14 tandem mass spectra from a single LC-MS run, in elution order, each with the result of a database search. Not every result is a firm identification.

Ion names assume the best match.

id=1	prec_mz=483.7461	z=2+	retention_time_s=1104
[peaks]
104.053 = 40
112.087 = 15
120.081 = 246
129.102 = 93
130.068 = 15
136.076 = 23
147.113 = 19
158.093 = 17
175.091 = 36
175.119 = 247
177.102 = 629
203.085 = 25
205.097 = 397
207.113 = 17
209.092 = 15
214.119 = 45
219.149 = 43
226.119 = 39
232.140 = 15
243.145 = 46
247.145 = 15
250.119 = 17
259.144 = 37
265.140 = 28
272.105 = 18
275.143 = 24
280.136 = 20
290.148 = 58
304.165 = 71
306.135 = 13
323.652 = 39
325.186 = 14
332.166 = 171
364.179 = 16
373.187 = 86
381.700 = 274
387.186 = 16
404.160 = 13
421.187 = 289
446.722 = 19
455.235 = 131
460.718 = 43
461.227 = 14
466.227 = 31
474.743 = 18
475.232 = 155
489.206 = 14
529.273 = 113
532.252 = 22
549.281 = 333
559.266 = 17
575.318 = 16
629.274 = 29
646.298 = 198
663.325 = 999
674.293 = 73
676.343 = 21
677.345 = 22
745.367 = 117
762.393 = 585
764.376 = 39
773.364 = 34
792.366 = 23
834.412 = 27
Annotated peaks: 175.119 [y1 +R] | 290.148 [y2 +D] | 421.187 [y3 +M] | 549.281 [y4 +K] | 275.143 [y4^2] | 663.325 [y5 +N] | 332.166 [y5^2] | 762.393 [y6 +V] | 381.700 [y6^2] | 455.235 [y7^2 +F] | 205.097 [b2 +GF] | 304.165 [b3 +V] | 677.345 [b6 +NKM] | 792.366 [b7 +D] | 158.093 [y1-NH3] | 404.160 [y3-NH3] | 532.252 [y4-NH3] | 646.298 [y5-NH3] | 323.652 [y5-NH3^2] | 745.367 [y6-NH3] | 373.187 [y6-NH3^2] | 446.722 [y7-NH3^2] | 529.273 [b5-NH3] | 265.140 [b5-NH3^2] | 177.102 [a2] | 764.376 [a7] | 474.743 [p-H2O^2] | 475.232 [p-NH3^2] | 214.119 [int(VN)] | 219.149 [int(FV-CO)] | 243.145 [int(NK)] | 247.145 [int(FV)] | 104.053 [imm(M)] | 112.087 [imm(R-NH3)] | 120.081 [imm(F)]
ID: GFVNKMDR (prob. 99%)

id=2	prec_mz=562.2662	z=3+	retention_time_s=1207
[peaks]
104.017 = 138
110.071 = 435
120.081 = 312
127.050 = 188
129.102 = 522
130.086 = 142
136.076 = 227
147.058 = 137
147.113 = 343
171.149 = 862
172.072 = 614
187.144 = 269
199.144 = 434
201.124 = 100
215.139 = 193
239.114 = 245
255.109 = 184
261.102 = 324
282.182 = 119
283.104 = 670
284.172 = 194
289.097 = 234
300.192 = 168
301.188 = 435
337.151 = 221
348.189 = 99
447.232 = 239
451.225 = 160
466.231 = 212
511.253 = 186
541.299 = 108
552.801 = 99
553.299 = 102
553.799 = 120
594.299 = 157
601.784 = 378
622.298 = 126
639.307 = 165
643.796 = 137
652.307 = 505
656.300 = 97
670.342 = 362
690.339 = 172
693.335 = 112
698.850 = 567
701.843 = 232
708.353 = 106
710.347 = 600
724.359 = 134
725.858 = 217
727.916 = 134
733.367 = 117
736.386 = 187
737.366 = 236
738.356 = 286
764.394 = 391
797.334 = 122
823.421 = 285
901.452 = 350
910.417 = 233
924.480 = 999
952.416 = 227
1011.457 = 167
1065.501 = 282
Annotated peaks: 147.113 [y1 +K] | 284.172 [y2 +H] | 447.232 [y3 +Y] | 594.299 [y4 +F] | 708.353 [y5 +N] | 952.416 [y7 +ED] | 1065.501 [y8 +I] | 601.784 [y9^2 +H] | 652.307 [y10^2 +T] | 701.843 [y11^2 +V] | 172.072 [b2 +NG] | 283.104 [b3 +Q(-17.03)] | 733.367 [b7] | 129.102 [y1-H2O] | 130.086 [y1-NH3] | 643.796 [y10-NH3^2] | 693.335 [y11-NH3^2] | 255.109 [a3] | 110.071 [imm(H)] | 120.081 [imm(F)] | 136.076 [imm(Y)]
ID: NGQ(-17.03)VTHIEDNFYHK (prob. 60%) / N(-17.03)GQVTHIEDNFYHK (prob. 15%)

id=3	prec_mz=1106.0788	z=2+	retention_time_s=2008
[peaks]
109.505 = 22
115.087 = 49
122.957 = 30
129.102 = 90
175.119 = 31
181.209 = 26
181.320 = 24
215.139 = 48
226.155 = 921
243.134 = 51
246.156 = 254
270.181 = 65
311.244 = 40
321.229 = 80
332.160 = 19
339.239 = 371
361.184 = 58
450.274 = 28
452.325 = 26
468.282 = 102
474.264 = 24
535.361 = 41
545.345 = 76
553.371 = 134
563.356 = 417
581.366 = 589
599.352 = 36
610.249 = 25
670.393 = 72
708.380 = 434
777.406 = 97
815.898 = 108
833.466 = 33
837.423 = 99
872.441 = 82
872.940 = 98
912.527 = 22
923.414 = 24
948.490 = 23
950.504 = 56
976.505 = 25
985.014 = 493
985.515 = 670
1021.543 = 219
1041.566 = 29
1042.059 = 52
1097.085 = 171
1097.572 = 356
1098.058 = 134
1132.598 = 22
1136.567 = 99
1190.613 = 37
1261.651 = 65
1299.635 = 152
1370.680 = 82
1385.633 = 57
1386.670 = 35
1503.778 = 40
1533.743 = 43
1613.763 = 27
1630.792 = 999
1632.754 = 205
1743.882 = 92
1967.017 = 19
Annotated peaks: 175.119 [y1 +R] | 246.156 [y2 +A] | 361.184 [y3 +D] | 474.264 [y4 +I] | 708.380 [y6 +PH] | 837.423 [y7 +E] | 950.504 [y8 +L] | 1021.543 [y9 +A] | 1136.567 [y10 +D] | 1299.635 [y11 +Y] | 1370.680 [y12 +A] | 1533.743 [y13 +Y] | 1630.792 [y14 +P] | 815.898 [y14^2] | 1743.882 [y15 +L] | 872.441 [y15^2] | 985.014 [y17^2 +PK] | 1041.566 [y18^2 +L] | 243.134 [b2 +EL] | 468.282 [b4 +PK] | 581.366 [b5 +L] | 912.527 [b8 +PYA] | 1190.613 [b10 +YD] | 1261.651 [b11 +A] | 1503.778 [b13 +LE] | 1613.763 [y14-NH3] | 976.505 [y17-NH3^2] | 450.274 [b4-H2O] | 563.356 [b5-H2O] | 215.139 [a2] | 553.371 [a5] | 1097.572 [p-NH3^2] | 226.155 [int(PK)] | 332.160 [int(PYA)] | 339.239 [int(LPK)] | 452.325 [int(LPKL)] | 599.352 [int(PKLPY)] | 610.249 [int(PYAYD)] | 670.393 [int(PKLPYA)] | 872.940 [y15^2 M+1] | 985.515 [y17^2 M+1] | 1042.059 [y18^2 M+1]
ID: ELPKLPYAYDALEPHIDAR (prob. 99%)

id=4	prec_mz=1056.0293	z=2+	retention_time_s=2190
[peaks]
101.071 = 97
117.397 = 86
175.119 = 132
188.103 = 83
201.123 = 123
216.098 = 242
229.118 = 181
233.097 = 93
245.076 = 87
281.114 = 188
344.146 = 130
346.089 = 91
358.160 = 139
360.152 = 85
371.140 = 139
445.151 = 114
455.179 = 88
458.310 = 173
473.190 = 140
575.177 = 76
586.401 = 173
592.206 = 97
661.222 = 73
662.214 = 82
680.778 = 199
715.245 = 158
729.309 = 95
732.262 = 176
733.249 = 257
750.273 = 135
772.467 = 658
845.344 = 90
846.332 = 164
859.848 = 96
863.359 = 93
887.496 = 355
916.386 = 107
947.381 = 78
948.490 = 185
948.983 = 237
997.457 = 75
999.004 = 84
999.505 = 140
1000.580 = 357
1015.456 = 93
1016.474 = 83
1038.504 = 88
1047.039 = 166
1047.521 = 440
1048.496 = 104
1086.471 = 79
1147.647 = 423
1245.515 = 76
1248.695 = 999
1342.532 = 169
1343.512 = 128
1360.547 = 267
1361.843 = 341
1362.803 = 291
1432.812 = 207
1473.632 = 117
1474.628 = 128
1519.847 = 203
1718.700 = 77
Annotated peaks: 175.119 [y1 +R] | 458.310 [y4 +GIL] | 586.401 [y5 +K] | 772.467 [y7 +GE] | 887.496 [y8 +D] | 1000.580 [y9 +L] | 1147.647 [y10 +F] | 1248.695 [y11 +T] | 1432.812 [y13 +AI] | 1519.847 [y14 +S] | 999.004 [y19^2] | 216.098 [b2 +NT] | 360.152 [b4 +GS] | 592.206 [b6 +CE] | 750.273 [b8 +SA] | 863.359 [b9 +I] | 445.151 [b5-H2O] | 575.177 [b6-NH3] | 661.222 [b7-H2O] | 662.214 [b7-NH3] | 732.262 [b8-H2O] | 733.249 [b8-NH3] | 845.344 [b9-H2O] | 846.332 [b9-NH3] | 947.381 [b10-NH3] | 188.103 [a2] | 1047.521 [p-NH3^2] | 201.123 [int(LD-CO)] | 229.118 [int(LD)] | 999.505 [y19^2 M+1]
ID: NTGSCESAITFLDGEKGILR (prob. 90%)

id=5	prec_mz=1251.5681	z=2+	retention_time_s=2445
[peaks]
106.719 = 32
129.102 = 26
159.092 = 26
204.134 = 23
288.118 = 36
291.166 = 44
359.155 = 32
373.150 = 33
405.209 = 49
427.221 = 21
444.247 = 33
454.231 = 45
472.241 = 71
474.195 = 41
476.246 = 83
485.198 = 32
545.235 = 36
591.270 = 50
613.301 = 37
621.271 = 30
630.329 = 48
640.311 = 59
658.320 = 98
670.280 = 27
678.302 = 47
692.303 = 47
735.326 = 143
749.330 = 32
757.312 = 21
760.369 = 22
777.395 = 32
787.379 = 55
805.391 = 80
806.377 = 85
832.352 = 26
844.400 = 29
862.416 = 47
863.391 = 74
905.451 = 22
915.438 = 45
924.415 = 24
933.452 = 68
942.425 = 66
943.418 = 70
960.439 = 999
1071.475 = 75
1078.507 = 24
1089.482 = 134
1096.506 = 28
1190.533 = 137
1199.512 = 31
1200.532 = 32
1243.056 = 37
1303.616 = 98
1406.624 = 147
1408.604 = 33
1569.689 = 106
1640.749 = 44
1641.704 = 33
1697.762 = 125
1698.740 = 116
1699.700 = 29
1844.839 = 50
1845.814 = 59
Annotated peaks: 204.134 [y2 +GK] | 291.166 [y3 +S] | 405.209 [y4 +N] | 476.246 [y5 +A] | 591.270 [y6 +D] | 678.302 [y7 +S] | 735.326 [y8 +G] | 806.377 [y9 +A] | 863.391 [y10 +G] | 960.439 [y11 +P] | 1089.482 [y12 +E] | 545.235 [y12^2] | 1190.533 [y13 +T] | 1303.616 [y14 +L] | 1406.624 [y15 +C] | 1569.689 [y16 +Y] | 1640.749 [y17 +A] | 1697.762 [y18 +G] | 1844.839 [y19 +F] | 472.241 [b5] | 658.320 [b6 +W] | 805.391 [b7 +F] | 862.416 [b8 +G] | 933.452 [b9 +A] | 1096.506 [b10 +Y] | 1199.512 [b11 +C] | 129.102 [y1-H2O] | 942.425 [y11-H2O] | 943.418 [y11-NH3] | 1071.475 [y12-H2O] | 454.231 [b5-H2O] | 640.311 [b6-H2O] | 787.379 [b7-H2O] | 844.400 [b8-H2O] | 915.438 [b9-H2O] | 1078.507 [b10-H2O] | 444.247 [a5] | 630.329 [a6] | 777.395 [a7] | 905.451 [a9] | 1243.056 [p-NH3^2] | 288.118 [int(TGE)] | 359.155 [int(ATGE)] | 373.150 [int(GEW)] | 474.195 [int(TGEW)] | 485.198 [int(PGAGSD)] | 159.092 [imm(W)]
ID: LATGEWFGAYCLTEPGAGSDANSGK (prob. 90%)

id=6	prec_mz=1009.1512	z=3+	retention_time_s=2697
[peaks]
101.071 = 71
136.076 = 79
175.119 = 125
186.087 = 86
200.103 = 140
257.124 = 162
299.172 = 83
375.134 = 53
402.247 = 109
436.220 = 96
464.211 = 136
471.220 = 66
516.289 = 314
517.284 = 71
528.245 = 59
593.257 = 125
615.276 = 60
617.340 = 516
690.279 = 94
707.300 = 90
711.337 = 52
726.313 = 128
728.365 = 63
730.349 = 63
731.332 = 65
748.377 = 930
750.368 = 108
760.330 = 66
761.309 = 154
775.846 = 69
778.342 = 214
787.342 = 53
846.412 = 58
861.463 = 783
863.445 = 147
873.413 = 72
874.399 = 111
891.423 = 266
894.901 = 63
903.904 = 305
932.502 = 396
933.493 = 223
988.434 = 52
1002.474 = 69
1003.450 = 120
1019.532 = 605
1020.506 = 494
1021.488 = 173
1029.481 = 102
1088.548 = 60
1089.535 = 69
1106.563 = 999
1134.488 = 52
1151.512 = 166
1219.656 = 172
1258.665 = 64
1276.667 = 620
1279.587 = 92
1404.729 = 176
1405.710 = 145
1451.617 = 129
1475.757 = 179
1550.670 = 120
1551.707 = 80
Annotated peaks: 175.119 [y1 +R] | 402.247 [y3 +NL] | 516.289 [y4 +N] | 617.340 [y5 +T] | 748.377 [y6 +M] | 861.463 [y7 +I] | 932.502 [y8 +A] | 1019.532 [y9 +S] | 1106.563 [y10 +S] | 1219.656 [y11 +L] | 1276.667 [y12 +G] | 1404.729 [y13 +Q] | 1475.757 [y14 +A] | 464.211 [b5] | 593.257 [b6 +E] | 707.300 [b7 +N] | 778.342 [b8 +A] | 891.423 [b9 +L] | 1151.512 [b11 +EM] | 1451.617 [b14 +QN(+0.98)G] | 1550.670 [b15 +V] | 1088.548 [y10-H2O] | 1089.535 [y10-NH3] | 1258.665 [y12-H2O] | 690.279 [b7-NH3] | 760.330 [b8-H2O] | 761.309 [b8-NH3] | 873.413 [b9-H2O] | 874.399 [b9-NH3] | 1003.450 [b10-NH3] | 1134.488 [b11-NH3] | 436.220 [a5] | 186.087 [int(NA)] | 200.103 [int(AQ)] | 257.124 [int(AQG)] | 299.172 [int(NAL)] | 375.134 [int(MQN(+0.98))] | 101.071 [imm(Q)] | 136.076 [imm(Y)]
ID: YSGGVENALEMQN(+0.98)GVAQGLSSAIMTNNLR (prob. 80%) / YSGGVENALEMQ(+0.98)NGVAQGLSSAIMTNNLR (prob. 10%)

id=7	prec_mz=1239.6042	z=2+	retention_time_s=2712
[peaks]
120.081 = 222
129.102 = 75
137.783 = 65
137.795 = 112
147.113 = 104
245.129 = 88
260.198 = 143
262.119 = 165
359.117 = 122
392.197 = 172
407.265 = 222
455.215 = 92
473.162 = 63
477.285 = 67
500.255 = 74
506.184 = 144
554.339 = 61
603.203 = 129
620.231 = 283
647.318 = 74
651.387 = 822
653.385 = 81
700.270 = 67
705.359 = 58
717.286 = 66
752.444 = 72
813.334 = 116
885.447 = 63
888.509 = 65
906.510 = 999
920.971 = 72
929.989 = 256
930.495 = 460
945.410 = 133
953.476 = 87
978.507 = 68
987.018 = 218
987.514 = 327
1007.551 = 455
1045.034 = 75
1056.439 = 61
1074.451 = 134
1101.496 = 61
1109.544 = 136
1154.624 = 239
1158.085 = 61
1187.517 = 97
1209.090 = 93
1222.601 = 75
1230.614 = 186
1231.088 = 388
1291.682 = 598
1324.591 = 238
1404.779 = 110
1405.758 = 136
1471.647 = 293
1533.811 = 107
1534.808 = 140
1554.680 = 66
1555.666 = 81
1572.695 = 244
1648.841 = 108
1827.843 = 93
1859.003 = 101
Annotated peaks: 147.113 [y1 +K] | 260.198 [y2 +L] | 407.265 [y3 +F] | 554.339 [y4 +F] | 651.387 [y5 +P] | 752.444 [y6 +T] | 906.510 [y8 +PG] | 1007.551 [y9 +T] | 1154.624 [y10 +F] | 1291.682 [y11 +H] | 1404.779 [y12 +I] | 1533.811 [y13 +E] | 1648.841 [y14 +D] | 1859.003 [y16 +PI] | 929.989 [y16^2] | 987.018 [y17^2 +N] | 262.119 [b2 +FN] | 506.184 [b4 +ED] | 620.231 [b5 +N] | 717.286 [b6 +P] | 945.410 [b8 +ID] | 1074.451 [b9 +E] | 1187.517 [b10 +I] | 1324.591 [b11 +H] | 1471.647 [b12 +F] | 1572.695 [b13 +T] | 1827.843 [b16 +PGT] | 129.102 [y1-H2O] | 888.509 [y8-H2O] | 920.971 [y16-H2O^2] | 978.507 [y17-NH3^2] | 603.203 [b5-NH3] | 700.270 [b6-NH3] | 813.334 [b7-NH3] | 1056.439 [b9-H2O] | 1554.680 [b13-H2O] | 1555.666 [b13-NH3] | 1101.496 [b19-NH3^2] | 1230.614 [p-H2O^2] | 1231.088 [p-NH3^2] | 245.129 [int(PF)] | 392.197 [int(PFF)] | 455.215 [int(PIDE)] | 473.162 [int(NEDN)] | 647.318 [int(PGTPFF)] | 705.359 [int(PIDEIH)] | 120.081 [imm(F)] | 930.495 [y16^2 M+1] | 987.514 [y17^2 M+1] | 1534.808 [y13 M+1]
ID: FNEDNPIDEIHFTPGTPFFLK (prob. 99%)

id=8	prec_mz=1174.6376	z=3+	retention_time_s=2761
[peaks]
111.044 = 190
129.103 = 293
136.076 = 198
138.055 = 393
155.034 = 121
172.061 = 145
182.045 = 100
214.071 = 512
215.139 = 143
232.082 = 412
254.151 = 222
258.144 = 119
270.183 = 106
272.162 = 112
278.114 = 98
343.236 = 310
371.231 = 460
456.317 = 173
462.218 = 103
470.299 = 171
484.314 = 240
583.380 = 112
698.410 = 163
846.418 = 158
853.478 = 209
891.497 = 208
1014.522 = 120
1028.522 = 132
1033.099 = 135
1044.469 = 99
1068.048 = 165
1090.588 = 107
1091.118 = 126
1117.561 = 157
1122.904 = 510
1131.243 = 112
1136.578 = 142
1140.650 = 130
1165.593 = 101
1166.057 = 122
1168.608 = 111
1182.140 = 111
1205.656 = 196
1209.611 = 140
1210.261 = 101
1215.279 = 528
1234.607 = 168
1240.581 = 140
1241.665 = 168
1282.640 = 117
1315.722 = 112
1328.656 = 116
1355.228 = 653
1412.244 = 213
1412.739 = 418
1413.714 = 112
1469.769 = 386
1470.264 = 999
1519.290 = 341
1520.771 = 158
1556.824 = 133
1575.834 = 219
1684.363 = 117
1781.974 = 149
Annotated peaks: 462.218 [y4] | 1556.824 [y15] | 1781.974 [y17 +PK] | 891.497 [y17^2] | 1033.099 [y20^2 +AVL] | 1090.588 [y21^2 +D] | 1205.656 [y23^2 +MV] | 1355.228 [y26^2 +PMA] | 1412.244 [y27^2 +N] | 1469.769 [y28^2 +D] | 1519.290 [y29^2 +V] | 1575.834 [y30^2 +L] | 215.139 [b2 +LT] | 272.162 [b3 +G] | 371.231 [b4 +V] | 484.314 [b5 +L] | 583.380 [b6 +V] | 698.410 [b7 +D] | 129.103 [y1-H2O] | 258.144 [y2-H2O] | 254.151 [b3-H2O] | 343.236 [a4] | 456.317 [a5] | 1168.608 [p-NH3^3] | 270.183 [int(GVL)] | 1412.739 [y27^2 M+1] | 1470.264 [y28^2 M+1]
ID: LTGVLVDNPMAMVDAVLPKPSVATQAQALKDAEK picked at isotope +1 (prob. 90%)

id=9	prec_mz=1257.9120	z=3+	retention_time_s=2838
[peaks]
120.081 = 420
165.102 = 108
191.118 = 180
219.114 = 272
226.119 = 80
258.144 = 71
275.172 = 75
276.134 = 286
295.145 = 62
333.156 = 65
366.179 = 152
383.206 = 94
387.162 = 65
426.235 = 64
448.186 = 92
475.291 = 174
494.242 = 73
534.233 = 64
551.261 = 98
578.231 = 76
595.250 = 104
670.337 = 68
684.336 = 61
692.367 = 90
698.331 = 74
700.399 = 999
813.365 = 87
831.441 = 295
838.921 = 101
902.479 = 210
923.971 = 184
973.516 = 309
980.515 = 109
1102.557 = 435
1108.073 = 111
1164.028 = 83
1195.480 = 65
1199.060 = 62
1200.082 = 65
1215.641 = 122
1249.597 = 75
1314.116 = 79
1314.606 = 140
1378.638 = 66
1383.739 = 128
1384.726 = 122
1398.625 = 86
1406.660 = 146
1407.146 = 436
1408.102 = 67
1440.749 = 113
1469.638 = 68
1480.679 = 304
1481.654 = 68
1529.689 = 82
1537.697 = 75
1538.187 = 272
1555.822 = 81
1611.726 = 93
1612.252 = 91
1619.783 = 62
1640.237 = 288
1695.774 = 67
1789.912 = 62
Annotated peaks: 275.172 [y2 +QK] | 475.291 [y4 +SL] | 700.399 [y6 +PQ] | 831.441 [y7 +M] | 902.479 [y8 +A] | 973.516 [y9 +A] | 1102.557 [y10 +E] | 1215.641 [y11 +I] | 1383.739 [y13 +PA] | 692.367 [y13^2] | 1440.749 [y14 +G] | 1199.060 [y22^2] | 1249.597 [y23^2 +T] | 1314.116 [y24^2 +E] | 1406.660 [y26^2 +GQ] | 1537.697 [y28^2 +DF] | 219.114 [b2 +AF] | 366.179 [b3 +F] | 494.242 [b4 +Q] | 551.261 [b5 +G] | 698.331 [b6 +F] | 813.365 [b7 +D] | 258.144 [y2-NH3] | 534.233 [b5-NH3] | 191.118 [a2] | 670.337 [a6] | 226.119 [int(PQ)] | 276.134 [int(FQ)] | 295.145 [int(FF)] | 333.156 [int(FQG)] | 426.235 [int(PQSL)] | 448.186 [int(QGFD)] | 120.081 [imm(F)]
ID: AFFQGFDFGQETAQEEFSENGPAIEAAMPQSLQK and a sodium ion in place of a proton (+21.982 Da), position not fixed by the fragments (prob. 90%)

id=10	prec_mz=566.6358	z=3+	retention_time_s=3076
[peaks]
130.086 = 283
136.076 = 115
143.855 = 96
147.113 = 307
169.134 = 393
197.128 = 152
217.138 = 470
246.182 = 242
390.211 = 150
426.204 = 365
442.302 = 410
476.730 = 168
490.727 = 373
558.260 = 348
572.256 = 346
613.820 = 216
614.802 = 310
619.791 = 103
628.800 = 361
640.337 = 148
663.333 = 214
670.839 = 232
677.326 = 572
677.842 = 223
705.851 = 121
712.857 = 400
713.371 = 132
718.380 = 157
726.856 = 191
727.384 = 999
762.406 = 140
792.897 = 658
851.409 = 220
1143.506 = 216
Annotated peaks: 147.113 [y1 +K] | 246.182 [y2 +V] | 442.302 [y4 +PV] | 613.820 [y10^2] | 670.839 [y11^2 +N] | 727.384 [y12^2 +L] | 792.897 [y13^2 +M] | 1143.506 [b9] | 130.086 [y1-NH3] | 718.380 [y12-H2O^2] | 217.138 [a2] | 169.134 [int(PV-CO)] | 197.128 [int(PV)] | 136.076 [imm(Y)]
ID: LMLNLLDEYIPVVK and a calcium ion in place of two protons (+37.947 Da), position not fixed by the fragments (prob. 90%)

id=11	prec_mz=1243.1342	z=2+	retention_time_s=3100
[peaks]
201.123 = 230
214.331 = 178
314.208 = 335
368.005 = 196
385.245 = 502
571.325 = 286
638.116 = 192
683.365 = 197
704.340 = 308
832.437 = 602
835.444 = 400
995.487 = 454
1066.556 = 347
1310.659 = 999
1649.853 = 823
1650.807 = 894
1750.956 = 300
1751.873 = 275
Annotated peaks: 832.437 [y8] | 995.487 [y9 +Y] | 1310.659 [y12 +PFA] | 1649.853 [y15 +PEI] | 201.123 [b2 +SL] | 314.208 [b3 +I] | 385.245 [b4 +A] | 571.325 [b5 +W] | 835.444 [b7 +YT]
ID: SLIAWYTPEIPFAYGPNNFVGK picked at isotope +1 (prob. 90%)

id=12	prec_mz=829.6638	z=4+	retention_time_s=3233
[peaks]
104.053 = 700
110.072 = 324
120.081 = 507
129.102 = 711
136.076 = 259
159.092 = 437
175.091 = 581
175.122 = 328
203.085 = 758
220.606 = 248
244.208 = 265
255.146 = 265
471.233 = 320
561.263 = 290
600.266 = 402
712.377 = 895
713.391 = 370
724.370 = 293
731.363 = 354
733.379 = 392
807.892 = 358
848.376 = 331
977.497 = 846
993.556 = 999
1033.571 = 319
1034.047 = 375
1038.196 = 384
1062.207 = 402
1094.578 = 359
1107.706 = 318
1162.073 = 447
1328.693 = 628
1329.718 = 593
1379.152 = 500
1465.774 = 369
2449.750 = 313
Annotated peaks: 175.122 [y1 +R] | 712.377 [y5] | 993.556 [y8 +PAI] | 1094.578 [y9 +T] | 1328.693 [y11 +SF] | 1465.774 [y12 +H] | 733.379 [y12^2] | 1038.196 [y27^3] | 203.085 [b2 +MA] | 724.370 [y12-H2O^2] | 175.091 [a2] | 104.053 [imm(M)] | 110.072 [imm(H)] | 120.081 [imm(F)] | 136.076 [imm(Y)] | 159.092 [imm(W)]
ID: MAAGTKPDYNAEITSWLHSFTPAINFYLR picked at isotope +1 (prob. 60%) / MAAGTKPDYN(+0.98)AEITSWLHSFTPAINFYLR (prob. 30%)

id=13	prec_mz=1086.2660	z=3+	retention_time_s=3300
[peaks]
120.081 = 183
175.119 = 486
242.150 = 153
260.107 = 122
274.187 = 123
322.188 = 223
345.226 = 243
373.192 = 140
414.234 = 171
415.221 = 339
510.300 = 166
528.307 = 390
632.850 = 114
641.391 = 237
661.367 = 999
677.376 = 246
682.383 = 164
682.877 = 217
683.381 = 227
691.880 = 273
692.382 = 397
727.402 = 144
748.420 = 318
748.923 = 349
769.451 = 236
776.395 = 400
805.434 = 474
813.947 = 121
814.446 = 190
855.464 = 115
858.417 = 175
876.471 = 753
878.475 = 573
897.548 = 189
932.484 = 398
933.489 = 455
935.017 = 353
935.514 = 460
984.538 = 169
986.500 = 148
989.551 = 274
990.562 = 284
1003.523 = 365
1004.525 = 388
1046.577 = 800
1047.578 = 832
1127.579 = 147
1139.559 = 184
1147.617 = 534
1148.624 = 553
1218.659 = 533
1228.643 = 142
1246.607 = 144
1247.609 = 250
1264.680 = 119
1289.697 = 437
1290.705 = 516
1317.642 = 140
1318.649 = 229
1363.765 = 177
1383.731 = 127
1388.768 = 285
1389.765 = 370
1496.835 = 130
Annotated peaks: 175.119 [y1 +R] | 274.187 [y2 +V] | 345.226 [y3 +A] | 677.376 [y6 +NFA] | 805.434 [y7 +Q] | 876.471 [y8 +A] | 989.551 [y9 +L] | 1046.577 [y10 +G] | 1147.617 [y11 +T] | 1218.659 [y12 +A] | 1289.697 [y13 +A] | 1388.768 [y14 +V] | 415.221 [b4] | 528.307 [b5 +I] | 641.391 [b6 +L] | 769.451 [b7 +Q] | 897.548 [b8 +K] | 691.880 [b13^2] | 748.420 [b14^2 +L] | 813.947 [b15^2 +M] | 878.475 [b16^2 +Q(+0.98)] | 935.017 [b17^2 +I] | 984.538 [b18^2 +V] | 1290.705 [b25^2] | 510.300 [b5-H2O] | 682.877 [b13-H2O^2] | 242.150 [int(LQ)] | 120.081 [imm(F)] | 683.381 [b13-H2O^2 M+1] | 692.382 [b13^2 M+1] | 748.923 [b14^2 M+1] | 814.446 [b15^2 M+1] | 935.514 [b17^2 M+1] | 990.562 [y9 M+1] | 1047.578 [y10 M+1] | 1148.624 [y11 M+1] | 1389.765 [y14 M+1]
ID: TALEILQKPSATELMQ(+0.98)IVAATGLAQNFAAVR (prob. 40%) / TALEILQKPSATELMQIVAATGLAQNFAAVR picked at isotope +1 (prob. 35%) / TALEILQ(+0.98)KPSATELMQIVAATGLAQNFAAVR (prob. 15%)

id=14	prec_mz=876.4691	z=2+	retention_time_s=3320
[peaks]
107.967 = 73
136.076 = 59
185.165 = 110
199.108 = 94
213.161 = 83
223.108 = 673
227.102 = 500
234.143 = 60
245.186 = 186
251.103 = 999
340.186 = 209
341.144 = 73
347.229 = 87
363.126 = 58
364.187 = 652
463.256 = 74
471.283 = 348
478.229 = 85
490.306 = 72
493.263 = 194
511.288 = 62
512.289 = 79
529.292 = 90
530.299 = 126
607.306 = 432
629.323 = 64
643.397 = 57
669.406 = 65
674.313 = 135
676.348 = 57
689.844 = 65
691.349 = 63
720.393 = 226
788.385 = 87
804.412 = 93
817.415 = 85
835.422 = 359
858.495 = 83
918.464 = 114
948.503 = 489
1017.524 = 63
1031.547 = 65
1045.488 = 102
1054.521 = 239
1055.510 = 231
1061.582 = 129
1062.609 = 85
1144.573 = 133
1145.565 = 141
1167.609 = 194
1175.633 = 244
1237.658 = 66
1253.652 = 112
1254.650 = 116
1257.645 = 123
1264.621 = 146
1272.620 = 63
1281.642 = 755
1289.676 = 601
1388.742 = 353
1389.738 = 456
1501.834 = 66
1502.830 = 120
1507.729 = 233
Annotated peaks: 245.186 [y2 +LL] | 471.283 [y4 +PE] | 835.422 [y7 +D(+21.98)IN] | 948.503 [y8 +L] | 1061.582 [y9 +I] | 1175.633 [y10 +N] | 1289.676 [y11 +N] | 1388.742 [y12 +V] | 1501.834 [y13 +I] | 251.103 [b2 +SY] | 364.187 [b3 +I] | 463.256 [b4 +V] | 691.349 [b6 +NN] | 1054.521 [b9 +ILD(+21.98)] | 1167.609 [b10 +I] | 1281.642 [b11 +N] | 1507.729 [b13 +PE] | 817.415 [y7-H2O] | 674.313 [b6-NH3] | 1264.621 [b11-NH3] | 223.108 [a2] | 1253.652 [a11] | 185.165 [int(IV-CO)] | 199.108 [int(PE-CO)] | 213.161 [int(IV)] | 227.102 [int(PE)] | 340.186 [int(PEL)] | 341.144 [int(NPE)] | 478.229 [int(NILD(+21.98))] | 136.076 [imm(Y)] | 1254.650 [a11 M+1] | 1389.738 [y12 M+1]
ID: SYIVNNILDINPELL with a sodium ion in place of a proton (+21.982 Da) (unlocalised) (prob. 90%)

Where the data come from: Species in the dataset: Cellulophaga lytica and Pseudosulfitobacter pseudonitzschiae. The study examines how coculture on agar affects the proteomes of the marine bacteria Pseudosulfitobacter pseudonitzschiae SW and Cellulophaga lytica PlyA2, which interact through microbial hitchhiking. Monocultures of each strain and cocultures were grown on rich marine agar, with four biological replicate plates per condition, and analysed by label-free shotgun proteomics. Conditions of this sample: material: cells from agar colonies; medium: RMAR agar (1.2% agar). Enzyme: trypsin. The mass spectrometer used was Orbitrap Exploris 480, with HCD as the fragmentation method.